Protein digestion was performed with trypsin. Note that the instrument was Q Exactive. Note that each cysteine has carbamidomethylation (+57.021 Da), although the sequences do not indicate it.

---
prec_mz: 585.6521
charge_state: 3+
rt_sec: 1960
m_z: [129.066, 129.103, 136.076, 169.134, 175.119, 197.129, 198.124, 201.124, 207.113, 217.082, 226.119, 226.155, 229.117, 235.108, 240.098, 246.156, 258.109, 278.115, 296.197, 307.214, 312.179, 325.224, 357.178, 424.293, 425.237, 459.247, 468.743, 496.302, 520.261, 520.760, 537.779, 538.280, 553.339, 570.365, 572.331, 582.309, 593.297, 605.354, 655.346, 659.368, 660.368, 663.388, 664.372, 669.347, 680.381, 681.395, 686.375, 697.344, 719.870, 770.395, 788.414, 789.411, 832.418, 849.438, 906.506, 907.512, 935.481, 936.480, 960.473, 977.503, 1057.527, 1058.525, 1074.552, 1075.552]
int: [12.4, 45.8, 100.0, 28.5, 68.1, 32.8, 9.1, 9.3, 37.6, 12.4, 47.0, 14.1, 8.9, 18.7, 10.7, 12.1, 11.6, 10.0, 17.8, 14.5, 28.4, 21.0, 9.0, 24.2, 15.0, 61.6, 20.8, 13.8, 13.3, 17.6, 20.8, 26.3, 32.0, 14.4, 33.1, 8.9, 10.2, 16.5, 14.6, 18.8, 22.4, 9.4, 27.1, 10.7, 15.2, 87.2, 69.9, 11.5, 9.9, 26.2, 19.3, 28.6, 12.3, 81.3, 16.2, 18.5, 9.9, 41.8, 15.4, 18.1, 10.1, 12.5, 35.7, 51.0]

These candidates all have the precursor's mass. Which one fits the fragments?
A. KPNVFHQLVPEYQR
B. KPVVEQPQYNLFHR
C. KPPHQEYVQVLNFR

B, i.e. KPVVEQPQYNLFHR.

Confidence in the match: secure
Fragment matches: 136.076 imm(Y) | 169.134 internal-PV-CO | 175.119 y1 | 197.129 internal-PV | 198.124 internal-QP-CO | 201.124 internal-VE-CO | 226.119 internal-QP | 226.155 b2 | 229.117 internal-VE | 240.098 internal-EQ-H2O | 258.109 internal-EQ | 278.115 internal-YN | 296.197 internal-PVV | 307.214 b3-H2O | 312.179 y2 | 325.224 b3 | 357.178 internal-VEQ | 424.293 b4 | 459.247 y3 | 537.779 y8++ | 538.280 y8++ isotope | 553.339 b5 | 572.331 y4 | 593.297 y9-NH3++ | 663.388 b6-H2O | 664.372 b6-NH3 | 669.347 y5-NH3 | 681.395 b6 | 686.375 y5 | 832.418 y6-NH3 | 849.438 y6 | 906.506 b8 | 907.512 b8 isotope | 960.473 y7-NH3 | 977.503 y7 | 1057.527 y8-NH3 | 1058.525 y8-NH3 isotope | 1074.552 y8